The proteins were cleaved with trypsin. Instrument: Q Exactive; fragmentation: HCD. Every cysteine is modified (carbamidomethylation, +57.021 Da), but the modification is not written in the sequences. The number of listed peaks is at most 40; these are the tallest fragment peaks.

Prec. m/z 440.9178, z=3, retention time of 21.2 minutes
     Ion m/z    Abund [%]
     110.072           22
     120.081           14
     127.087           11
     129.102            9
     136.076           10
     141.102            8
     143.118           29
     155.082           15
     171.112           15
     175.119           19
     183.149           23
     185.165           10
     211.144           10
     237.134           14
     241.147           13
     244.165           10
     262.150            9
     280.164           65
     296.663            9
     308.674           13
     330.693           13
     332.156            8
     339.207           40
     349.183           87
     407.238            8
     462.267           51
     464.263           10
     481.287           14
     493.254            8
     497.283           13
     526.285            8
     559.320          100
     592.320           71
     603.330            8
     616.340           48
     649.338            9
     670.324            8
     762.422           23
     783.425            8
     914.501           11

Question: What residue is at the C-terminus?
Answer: Residue: arginine (R).

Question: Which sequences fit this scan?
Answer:
#1 AVVHGQIGPISSR (near certain, 99%)

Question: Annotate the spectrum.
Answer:
* 110.072 = immonium H
* 127.087 = internal GP-28
* 143.118 = a2
* 155.082 = internal GP
* 171.112 = b2
* 175.119 = y1
* 183.149 = internal PI-28
* 211.144 = internal PI
* 237.134 = internal VH
* 262.150 = y2
* 280.164 = y5(2+)
* 296.663 = b6(2+)
* 308.674 = y6(2+)
* 332.156 = y3-17
* 349.183 = y3
* 407.238 = b4
* 462.267 = y4
* 464.263 = b5
* 526.285 = y10(2+)
* 559.320 = y5
* 592.320 = b6
* 616.340 = y6
* 762.422 = b8
* 914.501 = y9